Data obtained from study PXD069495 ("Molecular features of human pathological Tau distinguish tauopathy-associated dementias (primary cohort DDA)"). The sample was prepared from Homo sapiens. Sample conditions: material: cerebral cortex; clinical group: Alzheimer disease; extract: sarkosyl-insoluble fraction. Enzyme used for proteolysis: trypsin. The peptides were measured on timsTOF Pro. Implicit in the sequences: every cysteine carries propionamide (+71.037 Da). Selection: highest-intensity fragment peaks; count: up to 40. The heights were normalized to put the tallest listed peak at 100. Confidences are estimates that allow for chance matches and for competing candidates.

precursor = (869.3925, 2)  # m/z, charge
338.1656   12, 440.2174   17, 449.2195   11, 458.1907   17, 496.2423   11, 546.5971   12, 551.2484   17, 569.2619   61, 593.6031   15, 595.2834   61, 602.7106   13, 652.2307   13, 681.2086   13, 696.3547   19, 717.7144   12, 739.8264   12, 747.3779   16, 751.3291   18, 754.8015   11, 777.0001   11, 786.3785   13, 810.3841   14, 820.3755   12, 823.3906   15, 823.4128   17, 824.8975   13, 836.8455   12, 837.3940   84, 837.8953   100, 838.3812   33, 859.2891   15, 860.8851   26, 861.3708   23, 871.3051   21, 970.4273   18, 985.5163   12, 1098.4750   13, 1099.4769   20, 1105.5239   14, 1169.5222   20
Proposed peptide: [Gln->pyro-Glu]-QAKEEAQM[Oxidation]EVEQYR 90%
Modifications: cyclisation to pyroglutamate on the N-terminus and oxidation on M8
Elemental formula: C72H112N20O28S
Error: +1.7 ppm
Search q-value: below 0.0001
Observed mass: 1736.770 Da
Peak labels:
b4+	440.2174
y3-NH3+	449.2195
b8++	458.1907
b5-H2O+	551.2484
b5+	569.2619
y4+	595.2834
b7-NH3+	751.3291
y6+	823.3906
prec-CH4SO++	837.3940
prec-CH4SO++ 13C	837.8953
prec-NH3++	860.8851
y7+	970.4273
y8+	1098.4750
y9-CH4SO+	1105.5239
y9+	1169.5222